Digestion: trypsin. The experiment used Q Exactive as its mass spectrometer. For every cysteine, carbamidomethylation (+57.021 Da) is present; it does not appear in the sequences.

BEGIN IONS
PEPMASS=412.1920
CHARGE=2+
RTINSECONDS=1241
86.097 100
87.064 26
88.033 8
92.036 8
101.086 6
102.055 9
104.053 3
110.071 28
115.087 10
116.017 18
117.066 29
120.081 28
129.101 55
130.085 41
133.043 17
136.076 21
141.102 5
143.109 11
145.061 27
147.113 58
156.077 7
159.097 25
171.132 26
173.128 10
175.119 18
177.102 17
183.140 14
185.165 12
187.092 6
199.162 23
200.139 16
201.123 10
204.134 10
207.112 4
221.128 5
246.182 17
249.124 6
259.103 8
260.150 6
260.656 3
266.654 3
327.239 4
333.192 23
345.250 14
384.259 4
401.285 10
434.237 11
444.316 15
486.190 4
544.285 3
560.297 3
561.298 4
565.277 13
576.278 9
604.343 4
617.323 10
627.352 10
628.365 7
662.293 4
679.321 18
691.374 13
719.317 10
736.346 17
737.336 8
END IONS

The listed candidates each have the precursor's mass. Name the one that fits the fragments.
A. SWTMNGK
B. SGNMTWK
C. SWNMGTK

Which one? B, SGNMTWK. Matched b and y ion counts: 3 for A, 8 for B and 2 for C.

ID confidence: 0.99
Fragment matches:
104.053  immonium M
117.066  a2
129.101  y1-H2O
130.085  y1-NH3
145.061  b2
147.113  y1
259.103  b3
333.192  y2
434.237  y3
565.277  y4
662.293  y5-NH3
679.321  y5
719.317  y6-NH3
736.346  y6
Probably mixed in: KVVGCSCVVVK (3+), giving y2 246.182, b3 327.239, y3 345.250, b4 384.259, y4 444.316, y5 604.343